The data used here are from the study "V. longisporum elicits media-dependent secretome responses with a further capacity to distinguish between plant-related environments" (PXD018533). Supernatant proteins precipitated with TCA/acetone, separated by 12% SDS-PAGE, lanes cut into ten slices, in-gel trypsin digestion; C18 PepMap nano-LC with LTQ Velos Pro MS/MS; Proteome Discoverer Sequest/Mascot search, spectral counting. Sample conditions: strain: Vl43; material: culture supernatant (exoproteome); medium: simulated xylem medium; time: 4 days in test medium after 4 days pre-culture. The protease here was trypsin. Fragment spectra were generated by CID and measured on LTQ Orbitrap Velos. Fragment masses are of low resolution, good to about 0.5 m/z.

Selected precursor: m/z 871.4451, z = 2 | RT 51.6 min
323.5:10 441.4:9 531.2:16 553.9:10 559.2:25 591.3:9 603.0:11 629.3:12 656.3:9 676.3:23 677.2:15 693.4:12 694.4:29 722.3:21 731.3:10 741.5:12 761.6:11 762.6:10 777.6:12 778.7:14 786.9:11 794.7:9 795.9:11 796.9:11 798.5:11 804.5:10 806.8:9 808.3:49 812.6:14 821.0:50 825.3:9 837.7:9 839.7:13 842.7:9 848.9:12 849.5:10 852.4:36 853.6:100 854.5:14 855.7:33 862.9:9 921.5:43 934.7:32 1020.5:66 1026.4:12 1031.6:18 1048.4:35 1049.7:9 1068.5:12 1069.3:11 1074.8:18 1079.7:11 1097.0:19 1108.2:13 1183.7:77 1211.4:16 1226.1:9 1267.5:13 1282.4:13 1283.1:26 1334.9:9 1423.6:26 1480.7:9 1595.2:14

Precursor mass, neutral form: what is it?
Multiplying (m/z − 1.00728) by 2 gives a neutral mass of 1740.876 Da.

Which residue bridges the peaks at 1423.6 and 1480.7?
A difference of 57.1 is observed; it matches glycine (G), residue mass 57.0.

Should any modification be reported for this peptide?
Modified: yes (oxidation on M11).

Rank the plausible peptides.
FAQIVYVINDM(+15.99)LGDK
Est. probability: 0.99

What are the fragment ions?
ion	m/z
y10	1183.7
y9	1020.5
y7	808.3
y8	921.5
b9	1048.4
b8	934.7
y6 or a6	694.4
b12	1423.6
b5	559.2
y6-H2O	676.3
b6	722.3
b9-NH3	1031.6
a5	531.2
b7-NH3	804.5
b13	1480.7